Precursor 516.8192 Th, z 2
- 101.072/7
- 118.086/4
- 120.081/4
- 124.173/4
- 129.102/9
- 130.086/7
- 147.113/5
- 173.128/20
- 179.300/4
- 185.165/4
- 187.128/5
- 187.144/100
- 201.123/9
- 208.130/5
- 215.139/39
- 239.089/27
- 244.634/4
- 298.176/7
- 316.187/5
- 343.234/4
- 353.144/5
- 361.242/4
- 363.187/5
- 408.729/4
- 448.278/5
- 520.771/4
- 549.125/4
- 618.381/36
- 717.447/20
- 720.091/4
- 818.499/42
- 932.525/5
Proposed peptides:
* TLTVGLSTLK | 0.99
Mods: none; Formula: C46H85N11O15; Calculated monoisotopic mass: 1031.6227 Da; Precursor error: +1.1 ppm; Matched intensity: 76%; Backbone bonds with an ion: 6 of 9; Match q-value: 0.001; Residues whose order the peaks leave open: T1-L2, G5-L6, T8-L9
Peak annotations: y1+ +K 147.113; y3+ +TL 361.242; y4+ +S 448.278; y6+ +GL 618.381; y7+ +V 717.447; y8+ +T 818.499; b2+ +TL 215.139; b3+ +T 316.187; y1-H2O+ 129.102; y1-NH3+ 130.086; y3-H2O+ 343.234; b3-H2O+ 298.176; a2+ 187.144; TV-CO internal 173.128; TV internal 201.123

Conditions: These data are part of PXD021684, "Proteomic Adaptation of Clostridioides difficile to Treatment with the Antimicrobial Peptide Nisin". The sample material stems from Clostridioides difficile 630. Recorded for this sample: strain: 630Δerm; genotype: wild type; material: cells; medium: brain heart infusion; treatment: none (control, before nisin); time: 0 min; extract: membrane fraction; method: Q Exactive, top10 DDA. Enzyme: trypsin. Fragmentation was done with HCD.